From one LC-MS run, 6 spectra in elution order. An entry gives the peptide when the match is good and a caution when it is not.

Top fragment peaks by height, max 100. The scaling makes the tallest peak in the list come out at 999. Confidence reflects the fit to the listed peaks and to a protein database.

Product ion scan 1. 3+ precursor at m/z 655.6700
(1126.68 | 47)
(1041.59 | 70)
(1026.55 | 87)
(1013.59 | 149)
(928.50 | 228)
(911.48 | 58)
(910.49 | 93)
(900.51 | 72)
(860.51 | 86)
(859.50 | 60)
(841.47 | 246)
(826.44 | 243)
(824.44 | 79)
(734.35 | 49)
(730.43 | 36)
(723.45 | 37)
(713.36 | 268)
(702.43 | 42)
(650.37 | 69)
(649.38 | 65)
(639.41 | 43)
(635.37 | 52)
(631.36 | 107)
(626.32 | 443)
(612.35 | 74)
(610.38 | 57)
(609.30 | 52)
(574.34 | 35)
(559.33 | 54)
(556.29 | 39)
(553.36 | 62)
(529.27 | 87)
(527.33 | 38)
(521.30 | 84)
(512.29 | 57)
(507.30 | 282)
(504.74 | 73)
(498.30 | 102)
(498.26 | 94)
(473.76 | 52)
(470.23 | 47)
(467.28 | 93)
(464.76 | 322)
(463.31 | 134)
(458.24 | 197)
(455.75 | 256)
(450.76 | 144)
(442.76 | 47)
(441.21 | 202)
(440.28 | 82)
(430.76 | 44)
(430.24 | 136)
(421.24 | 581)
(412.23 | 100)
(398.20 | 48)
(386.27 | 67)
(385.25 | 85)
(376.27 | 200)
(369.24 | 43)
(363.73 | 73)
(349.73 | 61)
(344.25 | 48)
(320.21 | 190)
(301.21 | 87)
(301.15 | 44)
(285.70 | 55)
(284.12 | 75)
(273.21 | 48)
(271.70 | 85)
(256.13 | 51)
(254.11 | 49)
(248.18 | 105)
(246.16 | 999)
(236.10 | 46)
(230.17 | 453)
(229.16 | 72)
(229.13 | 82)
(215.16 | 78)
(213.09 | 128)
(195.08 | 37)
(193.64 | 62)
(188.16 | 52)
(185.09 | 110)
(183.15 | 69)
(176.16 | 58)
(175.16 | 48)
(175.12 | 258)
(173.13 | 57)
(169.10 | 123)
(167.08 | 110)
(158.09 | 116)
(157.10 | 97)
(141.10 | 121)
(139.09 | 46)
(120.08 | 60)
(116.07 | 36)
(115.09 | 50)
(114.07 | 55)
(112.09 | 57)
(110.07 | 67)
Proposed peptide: (tmt)-RALS(ph)SDSILSPAPDAR
Chance of being right: 0.95
Peaks accounted for:
m/z 112.09: R-NH3 immonium
m/z 141.10: internal PA-CO
m/z 157.10: internal SP-CO
m/z 158.09: y1-NH3
m/z 167.08: internal SP-H2O
m/z 169.10: internal PA
m/z 175.12: y1
m/z 185.09: internal SP
m/z 193.64: b1++
m/z 213.09: internal PD
m/z 229.13: y2-NH3
m/z 229.16: b2++
m/z 230.17: cleaved tag
m/z 246.16: y2
m/z 256.13: internal SPA
m/z 284.12: internal APD
m/z 285.70: b3++
m/z 320.21: b4-H3PO4++
m/z 363.73: b5-H3PO4++
m/z 386.27: b1
m/z 421.24: b6-H3PO4++
m/z 440.28: b2-NH3
m/z 441.21: y4-NH3
m/z 458.24: y4
m/z 464.76: b7-H3PO4++
m/z 470.23: b6++
m/z 504.74: b7-H2O++
m/z 521.30: b8-H3PO4++
m/z 529.27: y5
m/z 553.36: b3-NH3
m/z 609.30: y6-NH3
m/z 626.32: y6
m/z 639.41: b4-H3PO4
m/z 713.36: y7
m/z 826.44: y8
m/z 841.47: b6-H3PO4
m/z 928.50: b7-H3PO4
m/z 1026.55: y10
m/z 1041.59: b8-H3PO4

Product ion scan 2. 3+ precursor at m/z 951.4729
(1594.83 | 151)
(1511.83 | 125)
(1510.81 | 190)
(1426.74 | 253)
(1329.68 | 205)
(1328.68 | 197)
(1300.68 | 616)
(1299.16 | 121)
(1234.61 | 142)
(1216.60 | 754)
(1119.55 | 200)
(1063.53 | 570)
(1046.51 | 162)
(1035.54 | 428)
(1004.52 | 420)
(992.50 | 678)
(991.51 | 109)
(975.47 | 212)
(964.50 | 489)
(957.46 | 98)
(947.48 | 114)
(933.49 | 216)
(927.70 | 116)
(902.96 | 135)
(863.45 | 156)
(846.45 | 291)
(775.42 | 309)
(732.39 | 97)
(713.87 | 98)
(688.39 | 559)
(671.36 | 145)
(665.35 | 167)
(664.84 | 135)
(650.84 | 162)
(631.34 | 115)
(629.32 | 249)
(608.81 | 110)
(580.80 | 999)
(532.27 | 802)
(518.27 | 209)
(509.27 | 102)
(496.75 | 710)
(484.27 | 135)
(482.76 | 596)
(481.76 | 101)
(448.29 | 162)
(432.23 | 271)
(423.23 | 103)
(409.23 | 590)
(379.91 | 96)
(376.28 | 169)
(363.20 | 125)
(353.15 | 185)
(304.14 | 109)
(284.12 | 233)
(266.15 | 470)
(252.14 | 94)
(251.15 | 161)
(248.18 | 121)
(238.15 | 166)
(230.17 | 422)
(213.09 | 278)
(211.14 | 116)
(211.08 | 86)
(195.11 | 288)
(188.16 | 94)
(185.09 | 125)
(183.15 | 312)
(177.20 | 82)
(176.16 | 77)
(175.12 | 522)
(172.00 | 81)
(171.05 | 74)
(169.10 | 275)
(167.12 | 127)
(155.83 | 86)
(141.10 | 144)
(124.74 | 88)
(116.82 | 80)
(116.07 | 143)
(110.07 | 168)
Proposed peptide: (tmt)-RDFTNEAPPAPLPDASASPLS(ph)PHR
Chance of being right: 0.98
Peaks accounted for:
m/z 110.07: H immonium
m/z 141.10: internal AP-CO
m/z 167.12: internal PP-CO
m/z 169.10: internal AP
m/z 175.12: y1
m/z 183.15: internal PL-CO
m/z 185.09: internal SP
m/z 195.11: internal PP
m/z 211.14: internal PL
m/z 213.09: internal PD
m/z 230.17: cleaved tag
m/z 251.15: b2++
m/z 266.15: internal APP
m/z 284.12: internal PDA
m/z 363.20: internal PPAP
m/z 409.23: y3
m/z 423.23: b5-H2O++
m/z 432.23: b5++
m/z 484.27: b2-NH3
m/z 496.75: b6++
m/z 532.27: b7++
m/z 580.80: b8++
m/z 608.81: y12-H3PO4++
m/z 629.32: b9++
m/z 631.34: b3-NH3
m/z 664.84: b10++
m/z 665.35: y13-H3PO4++
m/z 688.39: y6-H3PO4
m/z 713.87: y14-H3PO4++
m/z 732.39: b4-NH3
m/z 775.42: y7-H3PO4
m/z 863.45: b5
m/z 902.96: b15-NH3++
m/z 933.49: y9-H3PO4
m/z 964.50: a6
m/z 975.47: b6-NH3
m/z 992.50: b6
m/z 1004.52: y10-H3PO4
m/z 1035.54: a7
m/z 1046.51: b7-NH3
m/z 1063.53: b7
m/z 1119.55: y11-H3PO4
m/z 1216.60: y12-H3PO4
m/z 1300.68: a10
m/z 1328.68: b10
m/z 1329.68: y13-H3PO4
m/z 1426.74: y14-H3PO4
m/z 1594.83: y16-H3PO4

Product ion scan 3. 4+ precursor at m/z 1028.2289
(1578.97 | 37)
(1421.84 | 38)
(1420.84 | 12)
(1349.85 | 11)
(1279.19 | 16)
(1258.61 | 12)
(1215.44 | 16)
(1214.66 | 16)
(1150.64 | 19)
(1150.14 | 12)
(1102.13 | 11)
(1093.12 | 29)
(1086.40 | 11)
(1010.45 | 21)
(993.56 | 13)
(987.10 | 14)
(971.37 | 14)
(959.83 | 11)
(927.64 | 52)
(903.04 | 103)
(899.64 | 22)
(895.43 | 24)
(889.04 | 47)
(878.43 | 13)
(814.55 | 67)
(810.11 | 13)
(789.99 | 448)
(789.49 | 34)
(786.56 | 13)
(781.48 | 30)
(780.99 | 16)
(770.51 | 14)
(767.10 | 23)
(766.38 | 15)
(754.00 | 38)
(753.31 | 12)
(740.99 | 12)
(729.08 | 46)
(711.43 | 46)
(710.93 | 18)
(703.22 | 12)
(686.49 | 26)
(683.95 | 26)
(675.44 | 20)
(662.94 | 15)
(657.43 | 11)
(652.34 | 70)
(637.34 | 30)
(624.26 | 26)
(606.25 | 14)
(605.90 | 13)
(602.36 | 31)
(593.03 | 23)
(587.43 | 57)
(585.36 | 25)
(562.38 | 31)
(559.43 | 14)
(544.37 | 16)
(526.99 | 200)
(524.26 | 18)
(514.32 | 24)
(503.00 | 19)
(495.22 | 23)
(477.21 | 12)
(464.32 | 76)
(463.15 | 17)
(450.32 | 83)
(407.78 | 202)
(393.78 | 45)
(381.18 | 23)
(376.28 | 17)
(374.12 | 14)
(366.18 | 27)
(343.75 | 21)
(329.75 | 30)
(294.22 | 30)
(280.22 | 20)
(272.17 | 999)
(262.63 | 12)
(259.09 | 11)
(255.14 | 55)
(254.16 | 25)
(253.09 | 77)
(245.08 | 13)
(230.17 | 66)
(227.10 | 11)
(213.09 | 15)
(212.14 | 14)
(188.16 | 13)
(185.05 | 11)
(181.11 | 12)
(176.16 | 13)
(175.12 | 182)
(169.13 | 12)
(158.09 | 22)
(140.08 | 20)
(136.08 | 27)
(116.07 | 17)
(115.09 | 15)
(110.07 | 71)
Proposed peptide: (tmt)-K(tmt)VQIPVSRPDPEPVS(ph)DNEEDSY(ph)DEEIHDPR
Chance of being right: 0.65
Next best: (tmt)-K(tmt)VQIPVSRPDPEPVS(ph)DNEEDS(ph)YDEEIHDPR (prob. 0.30)
Peaks accounted for (best match):
m/z 110.07: H immonium
m/z 136.08: Y immonium
m/z 158.09: y1-NH3
m/z 175.12: y1
m/z 213.09: internal PD
m/z 227.10: internal PE
m/z 230.17: cleaved tag
m/z 245.08: internal ED
m/z 253.09: internal HD
m/z 254.16: y2-H2O
m/z 255.14: y2-NH3
m/z 259.09: internal EE
m/z 262.63: y4++
m/z 272.17: y2
m/z 294.22: b1++
m/z 343.75: b2++
m/z 366.18: internal IHD
m/z 374.12: internal EED
m/z 407.78: b3++
m/z 464.32: b4++
m/z 495.22: internal EIHD
m/z 524.26: y4
m/z 526.99: b10+++
m/z 559.43: a1
m/z 562.38: b6++
m/z 587.43: b1
m/z 602.36: b12+++
m/z 605.90: b7++
m/z 637.34: y5
m/z 652.34: internal PVSRPD
m/z 675.44: b8-NH3++
m/z 683.95: b8++
m/z 686.49: b2
m/z 766.38: y6
m/z 780.99: b10-H2O++
m/z 781.48: b10-NH3++
m/z 786.56: a3
m/z 789.99: b10++
m/z 814.55: b3
m/z 895.43: y7
m/z 899.64: a4
m/z 903.04: b12++
m/z 927.64: b4
m/z 1010.45: y8
m/z 1093.12: b16-H3PO4++
m/z 1150.14: b17-H3PO4++
m/z 1150.64: b17-H3PO4++ iso1
m/z 1214.66: b18-H3PO4++
m/z 1279.19: b19-H3PO4++
m/z 1578.97: b10

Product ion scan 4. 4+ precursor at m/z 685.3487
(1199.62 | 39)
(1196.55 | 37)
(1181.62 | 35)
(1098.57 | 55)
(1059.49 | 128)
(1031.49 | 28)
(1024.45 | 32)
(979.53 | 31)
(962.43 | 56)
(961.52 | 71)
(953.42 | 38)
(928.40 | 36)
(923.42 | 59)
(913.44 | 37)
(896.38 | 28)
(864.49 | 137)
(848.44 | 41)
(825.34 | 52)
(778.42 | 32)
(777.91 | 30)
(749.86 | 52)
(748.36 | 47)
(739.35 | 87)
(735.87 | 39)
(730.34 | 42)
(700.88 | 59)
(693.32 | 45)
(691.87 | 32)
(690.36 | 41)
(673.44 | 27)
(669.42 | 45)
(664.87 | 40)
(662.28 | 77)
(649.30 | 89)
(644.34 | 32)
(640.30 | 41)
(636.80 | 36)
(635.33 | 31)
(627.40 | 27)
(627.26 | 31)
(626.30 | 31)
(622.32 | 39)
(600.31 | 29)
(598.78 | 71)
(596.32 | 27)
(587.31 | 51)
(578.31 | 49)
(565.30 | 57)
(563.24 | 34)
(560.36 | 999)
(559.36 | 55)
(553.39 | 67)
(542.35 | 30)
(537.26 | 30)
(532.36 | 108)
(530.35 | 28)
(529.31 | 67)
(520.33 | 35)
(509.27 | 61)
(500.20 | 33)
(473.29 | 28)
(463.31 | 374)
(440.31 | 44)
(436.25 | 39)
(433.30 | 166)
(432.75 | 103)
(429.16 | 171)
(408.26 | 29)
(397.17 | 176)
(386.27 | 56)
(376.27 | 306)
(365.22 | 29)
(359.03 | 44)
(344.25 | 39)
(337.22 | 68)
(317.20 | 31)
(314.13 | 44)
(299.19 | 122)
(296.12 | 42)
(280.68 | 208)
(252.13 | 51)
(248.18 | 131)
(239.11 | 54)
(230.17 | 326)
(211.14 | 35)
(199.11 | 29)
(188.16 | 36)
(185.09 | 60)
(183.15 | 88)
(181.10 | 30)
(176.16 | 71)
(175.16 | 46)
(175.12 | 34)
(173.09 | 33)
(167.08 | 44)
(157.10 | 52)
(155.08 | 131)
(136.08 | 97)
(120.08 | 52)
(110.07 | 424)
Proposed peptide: (tmt)-S(ph)PSTTYLHTPTPSEDAAIPSK(tmt)
Chance of being right: 0.90
Peaks accounted for:
m/z 110.07: H immonium
m/z 136.08: Y immonium
m/z 157.10: internal PS-CO
m/z 167.08: internal PS-H2O
m/z 181.10: internal TP-H2O
m/z 183.15: internal IP-CO
m/z 185.09: internal PS
m/z 199.11: internal TP
m/z 211.14: internal IP
m/z 230.17: cleaved tag
m/z 239.11: internal HT
m/z 280.68: y3++
m/z 296.12: internal PSE-H2O
m/z 314.13: internal PSE
m/z 337.22: y4++
m/z 376.27: y1
m/z 397.17: b1
m/z 408.26: y6++
m/z 429.16: internal PSED
m/z 463.31: y2
m/z 500.20: internal PSEDA
m/z 542.35: y3-H2O
m/z 560.36: y3
m/z 563.24: b3-H2O
m/z 565.30: y9-NH3++
m/z 598.78: b8++
m/z 600.31: b9-H3PO4++
m/z 627.26: internal PTPSED
m/z 640.30: b9-H2O++
m/z 649.30: b9++
m/z 673.44: y4
m/z 739.35: b11-H2O++
m/z 748.36: b11++
m/z 848.44: b6-H3PO4
m/z 913.44: b15-H3PO4++
m/z 928.40: b6-H2O
m/z 953.42: b15-H2O++
m/z 961.52: b7-H3PO4
m/z 962.43: b15++
m/z 1031.49: a7
m/z 1059.49: b7
m/z 1098.57: b8-H3PO4
m/z 1196.55: b8
m/z 1199.62: b9-H3PO4

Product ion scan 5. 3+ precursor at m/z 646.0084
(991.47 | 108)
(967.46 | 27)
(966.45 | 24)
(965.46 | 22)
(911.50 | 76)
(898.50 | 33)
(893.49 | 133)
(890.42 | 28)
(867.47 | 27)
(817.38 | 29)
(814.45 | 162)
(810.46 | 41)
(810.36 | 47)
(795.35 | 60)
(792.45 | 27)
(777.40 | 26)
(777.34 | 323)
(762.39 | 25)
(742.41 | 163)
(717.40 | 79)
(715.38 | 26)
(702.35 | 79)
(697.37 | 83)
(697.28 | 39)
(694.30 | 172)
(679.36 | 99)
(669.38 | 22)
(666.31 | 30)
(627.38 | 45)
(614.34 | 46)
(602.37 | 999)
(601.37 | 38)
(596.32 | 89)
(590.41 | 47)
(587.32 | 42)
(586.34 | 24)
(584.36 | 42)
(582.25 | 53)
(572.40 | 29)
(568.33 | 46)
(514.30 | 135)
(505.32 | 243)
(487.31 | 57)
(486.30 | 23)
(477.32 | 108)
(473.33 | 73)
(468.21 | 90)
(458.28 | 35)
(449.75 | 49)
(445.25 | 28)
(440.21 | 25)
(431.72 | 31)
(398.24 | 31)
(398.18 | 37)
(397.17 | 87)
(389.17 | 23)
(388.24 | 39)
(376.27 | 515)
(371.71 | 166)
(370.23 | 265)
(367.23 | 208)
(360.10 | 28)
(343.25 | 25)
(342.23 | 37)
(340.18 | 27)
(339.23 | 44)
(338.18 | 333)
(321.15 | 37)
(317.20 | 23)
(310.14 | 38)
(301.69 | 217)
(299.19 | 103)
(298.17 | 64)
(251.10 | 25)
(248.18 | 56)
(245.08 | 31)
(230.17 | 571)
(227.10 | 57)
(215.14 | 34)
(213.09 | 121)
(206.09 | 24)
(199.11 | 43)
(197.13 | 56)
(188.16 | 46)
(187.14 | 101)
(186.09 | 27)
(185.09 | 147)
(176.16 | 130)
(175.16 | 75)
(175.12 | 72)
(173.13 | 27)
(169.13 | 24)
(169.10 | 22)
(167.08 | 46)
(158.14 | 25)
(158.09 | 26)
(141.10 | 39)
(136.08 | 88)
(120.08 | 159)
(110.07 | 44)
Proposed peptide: (tmt)-S(ph)APETLTLPDPEK(tmt)
Chance of being right: 0.99
Peaks accounted for:
m/z 141.10: internal AP-CO
m/z 169.10: internal AP
m/z 185.09: internal PD-CO
m/z 187.14: internal TL-CO
m/z 197.13: internal TL-H2O
m/z 199.11: internal PE-CO
m/z 213.09: internal PD
m/z 215.14: internal TL
m/z 227.10: internal PE
m/z 230.17: cleaved tag
m/z 301.69: y3++
m/z 310.14: internal PDP
m/z 370.23: b2-H3PO4
m/z 376.27: y1
m/z 397.17: b1
m/z 440.21: a2
m/z 468.21: b2
m/z 487.31: y2-H2O
m/z 505.32: y2
m/z 584.36: y3-H2O
m/z 596.32: b4-H3PO4
m/z 602.37: y3
m/z 666.31: a4
m/z 694.30: b4
m/z 697.37: b5-H3PO4
m/z 717.40: y4
m/z 777.34: b5-H2O
m/z 795.35: b5
m/z 810.46: b6-H3PO4
m/z 814.45: y5
m/z 890.42: b6-H2O
m/z 911.50: b7-H3PO4
m/z 991.47: b7-H2O

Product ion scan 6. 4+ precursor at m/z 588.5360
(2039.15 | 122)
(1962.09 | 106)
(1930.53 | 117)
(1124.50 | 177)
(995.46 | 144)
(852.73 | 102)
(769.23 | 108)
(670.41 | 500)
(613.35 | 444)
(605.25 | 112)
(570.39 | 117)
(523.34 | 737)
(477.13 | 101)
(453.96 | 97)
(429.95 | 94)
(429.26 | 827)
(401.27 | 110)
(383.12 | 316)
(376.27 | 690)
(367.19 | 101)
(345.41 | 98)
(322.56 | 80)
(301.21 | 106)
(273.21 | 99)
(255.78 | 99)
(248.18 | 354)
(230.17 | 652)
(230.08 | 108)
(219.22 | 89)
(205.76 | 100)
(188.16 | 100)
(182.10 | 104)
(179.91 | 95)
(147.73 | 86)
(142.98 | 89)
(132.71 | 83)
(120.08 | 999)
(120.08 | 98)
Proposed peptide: (tmt)-AQPSSS(ph)EDELDNVFFK(tmt)
Chance of being right: 0.50
Next best: (tmt)-AQPSS(ph)SEDELDNVFFK(tmt) (prob. 0.35)
Peaks accounted for (best match):
m/z 120.08: F immonium
m/z 230.08: internal DN
m/z 230.17: cleaved tag
m/z 273.21: a1
m/z 301.21: b1
m/z 376.27: y1
m/z 401.27: a2
m/z 429.26: b2
m/z 523.34: y2
m/z 613.35: b4
m/z 670.41: y3

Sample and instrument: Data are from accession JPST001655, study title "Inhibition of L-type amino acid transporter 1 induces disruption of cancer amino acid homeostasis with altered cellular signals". Sample from Homo sapiens. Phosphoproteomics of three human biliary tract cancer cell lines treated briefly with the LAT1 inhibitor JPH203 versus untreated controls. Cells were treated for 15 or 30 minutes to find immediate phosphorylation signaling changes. Tryptic phosphopeptides enriched by Fe(III)-IMAC, TMT 10-plex labeled, mixed, high pH C18 fractionated; nano LC-MS/MS on Q Exactive, MS2-based TMT quantitation. Protease used: trypsin. Acquisition instrument: Q Exactive.